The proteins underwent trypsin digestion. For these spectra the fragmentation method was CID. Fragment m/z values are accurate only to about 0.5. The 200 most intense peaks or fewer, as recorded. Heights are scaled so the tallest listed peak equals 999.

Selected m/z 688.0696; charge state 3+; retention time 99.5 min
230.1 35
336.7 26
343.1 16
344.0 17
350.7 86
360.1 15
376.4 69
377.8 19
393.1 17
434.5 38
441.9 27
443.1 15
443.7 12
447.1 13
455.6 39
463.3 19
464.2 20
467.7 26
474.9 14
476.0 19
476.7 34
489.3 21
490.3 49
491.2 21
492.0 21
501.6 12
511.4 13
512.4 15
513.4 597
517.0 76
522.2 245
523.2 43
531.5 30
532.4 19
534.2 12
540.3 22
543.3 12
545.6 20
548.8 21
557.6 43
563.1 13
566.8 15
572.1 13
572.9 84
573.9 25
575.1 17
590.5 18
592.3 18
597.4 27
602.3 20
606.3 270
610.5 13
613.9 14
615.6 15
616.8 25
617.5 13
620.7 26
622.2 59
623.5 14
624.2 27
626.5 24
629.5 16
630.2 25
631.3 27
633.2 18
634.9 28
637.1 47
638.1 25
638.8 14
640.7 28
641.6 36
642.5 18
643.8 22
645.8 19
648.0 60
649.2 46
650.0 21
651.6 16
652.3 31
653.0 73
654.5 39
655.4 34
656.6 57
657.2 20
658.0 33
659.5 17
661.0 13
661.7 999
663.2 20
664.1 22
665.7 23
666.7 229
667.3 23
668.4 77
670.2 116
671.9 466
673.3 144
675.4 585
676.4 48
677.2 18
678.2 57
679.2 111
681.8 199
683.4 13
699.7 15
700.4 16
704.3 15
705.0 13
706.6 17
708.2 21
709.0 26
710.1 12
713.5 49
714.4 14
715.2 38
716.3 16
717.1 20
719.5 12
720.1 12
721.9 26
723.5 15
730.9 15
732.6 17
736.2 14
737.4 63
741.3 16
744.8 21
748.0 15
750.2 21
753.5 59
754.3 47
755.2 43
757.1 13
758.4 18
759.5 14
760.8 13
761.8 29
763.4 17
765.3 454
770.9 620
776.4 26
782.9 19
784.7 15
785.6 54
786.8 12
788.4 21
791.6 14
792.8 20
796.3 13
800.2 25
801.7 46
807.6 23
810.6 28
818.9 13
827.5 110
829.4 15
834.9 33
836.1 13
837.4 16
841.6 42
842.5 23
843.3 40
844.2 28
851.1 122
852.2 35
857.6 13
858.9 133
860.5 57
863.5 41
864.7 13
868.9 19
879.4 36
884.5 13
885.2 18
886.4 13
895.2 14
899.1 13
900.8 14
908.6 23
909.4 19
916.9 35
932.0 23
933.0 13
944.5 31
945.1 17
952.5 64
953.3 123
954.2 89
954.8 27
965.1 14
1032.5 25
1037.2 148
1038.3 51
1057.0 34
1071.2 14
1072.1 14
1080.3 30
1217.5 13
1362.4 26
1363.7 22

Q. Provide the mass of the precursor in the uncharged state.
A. Result 2061.187 Da; calc: (m/z − 1.00728) × 3.

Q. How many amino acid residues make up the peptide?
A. 14 amino acid residues.

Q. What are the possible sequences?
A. (tmt)-LK(tmt)PIDADTIDIYAR - 0.99

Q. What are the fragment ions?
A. [(350.7, "b2++"), (513.4, "b5++"), (522.2, "y4"), (523.2, "y4 isotope"), (606.3, "b7++"), (637.1, "y5"), (638.1, "y5 isotope"), (681.8, "y12++"), (750.2, "y6"), (770.9, "b10++"), (827.5, "b11++"), (851.1, "y7"), (852.2, "y7 isotope"), (1037.2, "y9"), (1038.3, "y9 isotope"), (1362.4, "y12")]

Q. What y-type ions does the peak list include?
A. y4, y5, y6, y7, y9 and y12.